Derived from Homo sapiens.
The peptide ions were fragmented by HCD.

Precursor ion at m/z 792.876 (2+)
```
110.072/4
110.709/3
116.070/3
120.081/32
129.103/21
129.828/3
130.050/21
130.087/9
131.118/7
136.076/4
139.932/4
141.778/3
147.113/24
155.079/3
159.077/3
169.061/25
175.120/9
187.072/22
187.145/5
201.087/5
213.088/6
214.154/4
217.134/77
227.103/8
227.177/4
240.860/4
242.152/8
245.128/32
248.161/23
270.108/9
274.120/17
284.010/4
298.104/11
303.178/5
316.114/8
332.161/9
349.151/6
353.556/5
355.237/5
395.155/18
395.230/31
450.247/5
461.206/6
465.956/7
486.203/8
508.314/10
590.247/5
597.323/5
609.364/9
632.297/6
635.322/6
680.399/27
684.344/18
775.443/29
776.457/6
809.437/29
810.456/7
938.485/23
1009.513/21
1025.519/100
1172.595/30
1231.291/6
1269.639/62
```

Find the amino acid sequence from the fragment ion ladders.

Since the precursor at m/z 792.876 has charge 2+, its neutral mass is 1583.737 Da.

y-ion ladder, read starting at the C-terminus, from H2O plus a proton (19.018):
y1 147.113: +128.095 = K
y2 248.161: +101.048 = T
y3 395.230: +147.069 = F
y4 508.314: +113.084 = L/I
y5 609.364: +101.050 = T
y6 680.399: +71.035 = A
y7 809.437: +129.038 = E
y8 938.485: +129.048 = E
y9 1025.519: +87.034 = S
y10 1172.595: +147.076 = F
y11 1269.639: +97.044 = P
Whole peptide (MH+) minus the last y ion: 315.11 = a gap that may be E + W (this step gives no order)

b ions: N-terminus first, starting mass one proton (1.007):
b 187.072: +186.065 = a gap that may be W, or A + D, or E + G (this step gives no order)
b 316.114: +129.042 = E

So far the sequence reads [186.065]EPFSEEATLFTK, with masses in place of the unread parts. L stands for leucine or isoleucine, which have the same mass.

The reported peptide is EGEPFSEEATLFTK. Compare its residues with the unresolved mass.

The gap of 186.065 is EG, calculated 186.064.
Total: 1583.736 Da calculated, 1583.737 Da from the precursor.

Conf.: very strong, 99%
Peaks accounted for: 1025.519: y9, 217.134: PF-CO internal, 1269.639: y11, 245.128: PF internal, 120.081: imm. F, 395.230: y3, 1172.595: y10, 809.437: y7, 680.399: y6, 169.061: b2-H2O, 147.113: y1, 938.485: y8, 248.161: y2, 187.072: b2, 129.103: y1-H2O, 395.155: b4-H2O, 298.104: b3-H2O, 508.314: y4, 609.364: y5, 130.087: y1-NH3, 332.161: PFS internal, 227.103: EP internal, 316.114: b3, 461.206: EPFS internal, 635.322: y11^2, 201.087: EA internal, 590.247: PFSEE internal, 159.077: a2